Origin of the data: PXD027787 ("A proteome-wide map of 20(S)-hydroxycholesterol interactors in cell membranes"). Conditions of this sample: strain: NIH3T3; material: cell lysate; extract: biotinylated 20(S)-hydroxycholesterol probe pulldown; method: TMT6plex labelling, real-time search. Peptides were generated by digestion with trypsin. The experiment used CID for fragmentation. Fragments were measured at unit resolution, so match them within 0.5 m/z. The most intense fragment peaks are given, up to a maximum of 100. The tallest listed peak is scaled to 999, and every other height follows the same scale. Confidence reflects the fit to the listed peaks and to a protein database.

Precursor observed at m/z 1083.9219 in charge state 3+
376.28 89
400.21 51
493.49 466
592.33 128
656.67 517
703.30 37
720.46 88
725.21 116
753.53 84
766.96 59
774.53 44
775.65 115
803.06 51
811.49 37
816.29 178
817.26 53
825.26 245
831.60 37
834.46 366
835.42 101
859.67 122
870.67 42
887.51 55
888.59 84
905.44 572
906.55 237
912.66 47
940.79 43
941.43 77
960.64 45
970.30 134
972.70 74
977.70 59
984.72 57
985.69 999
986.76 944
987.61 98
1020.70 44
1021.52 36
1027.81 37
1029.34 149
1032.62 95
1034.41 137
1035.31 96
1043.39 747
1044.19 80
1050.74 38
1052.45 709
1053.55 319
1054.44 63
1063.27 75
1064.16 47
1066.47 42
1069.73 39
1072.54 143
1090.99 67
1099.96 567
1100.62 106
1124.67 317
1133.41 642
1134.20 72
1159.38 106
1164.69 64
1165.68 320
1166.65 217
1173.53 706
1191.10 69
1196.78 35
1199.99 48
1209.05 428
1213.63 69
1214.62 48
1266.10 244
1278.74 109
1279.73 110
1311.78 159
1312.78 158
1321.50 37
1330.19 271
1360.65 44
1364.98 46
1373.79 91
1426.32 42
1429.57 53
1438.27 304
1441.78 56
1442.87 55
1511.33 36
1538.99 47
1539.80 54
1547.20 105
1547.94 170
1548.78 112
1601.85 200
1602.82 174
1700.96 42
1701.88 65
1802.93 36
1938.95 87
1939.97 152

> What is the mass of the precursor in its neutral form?
That works out to 3248.744 Da: (m/z − 1.00728) × 3.

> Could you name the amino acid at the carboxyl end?
The residue is lysine (K).

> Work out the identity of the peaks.
376.28 y1+ | 400.21 b2+ | 493.49 b5++ | 592.33 y3+ | 656.67 b8++ | 703.30 y4-NH3+ | 720.46 y4+ | 725.21 b9++ | 775.65 b10++ | 825.26 b11++ | 834.46 y5+ | 835.42 y5+ isotope | 870.67 b4+ | 887.51 y6-H2O+ | 905.44 y6+ | 906.55 y6+ isotope | 970.30 y14++ | 985.69 b5+ | 1027.81 y15++ | 1043.39 b14++ | 1052.45 y7+ | 1053.55 y7+ isotope | 1099.96 b15++ | 1133.41 y17++ | 1165.68 y8+ | 1166.65 y8+ isotope | 1173.53 b16++ | 1196.78 b7+ | 1209.05 b17++ | 1266.10 b18++ | 1278.74 y9+ | 1311.78 b8+ | 1312.78 b8+ isotope | 1330.19 b19++ | 1441.78 y10+ | 1442.87 y10+ isotope | 1601.85 y11+ | 1602.82 y11+ isotope | 1700.96 y12+ | 1938.95 y14+

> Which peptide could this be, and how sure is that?
- [+229.1629]-AVLK[+229.1629]DPNDHTVC[+57.0215]YLLFANQSEK[+229.1629] | almost certain